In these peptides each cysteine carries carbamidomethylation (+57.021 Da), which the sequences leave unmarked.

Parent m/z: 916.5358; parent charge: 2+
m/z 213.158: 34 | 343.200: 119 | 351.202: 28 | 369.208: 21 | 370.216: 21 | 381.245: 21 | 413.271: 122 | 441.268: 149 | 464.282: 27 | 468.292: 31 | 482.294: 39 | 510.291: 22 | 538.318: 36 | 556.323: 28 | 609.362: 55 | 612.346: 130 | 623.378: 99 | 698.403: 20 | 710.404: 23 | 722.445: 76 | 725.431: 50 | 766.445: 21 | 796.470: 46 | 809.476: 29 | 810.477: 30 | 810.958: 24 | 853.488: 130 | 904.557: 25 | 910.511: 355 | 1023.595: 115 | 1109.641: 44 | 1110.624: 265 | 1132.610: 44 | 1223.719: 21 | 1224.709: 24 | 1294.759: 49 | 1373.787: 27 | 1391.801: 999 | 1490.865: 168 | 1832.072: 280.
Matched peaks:
468.292 y4
612.346 y6 +GS
725.431 y7 +I
796.470 y8 +A
853.488 y9 +G
910.511 y10 +G
1023.595 y11 +L
1110.624 y12 +S
1223.719 y13 +L
1294.759 y14 +A
1391.801 y15 +P
1490.865 y16 +V
213.158 b2 +VL
441.268 b4 +EV
538.318 b5 +P
609.362 b6 +A
722.445 b7 +L
809.476 b8 +S
1373.787 y15-H2O
904.557 b9-H2O
1832.072 parent
482.294 PALSL internal
810.477 b8 isotope
Best hit: VLEVPALSLGGAIGSAHLK - confident
Modifications: none; Formula: C83H142N22O24; Monoisotopic mass: 1831.0567 Da; Precursor mass error: +0.2 ppm; Bond coverage: 13 of 18; Protein: Synemin (Synm, Q70IV5); Residues: 891-909; Organism: Mus musculus; Order not fixed by the main ion series: V1-L2, G14-S15, A16-K19

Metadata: Sampled organism(s): Mus musculus. The sample: material: sperm from caudal epididymis; time: 8 weeks old; multiplexed genotypes: Tmem232 knockout and wild type. For digestion, trypsin was used. Acquisition instrument: timsTOF Pro. Multiply charged fragments may be listed at their singly charged m/z, since the data were charge-deconvoluted.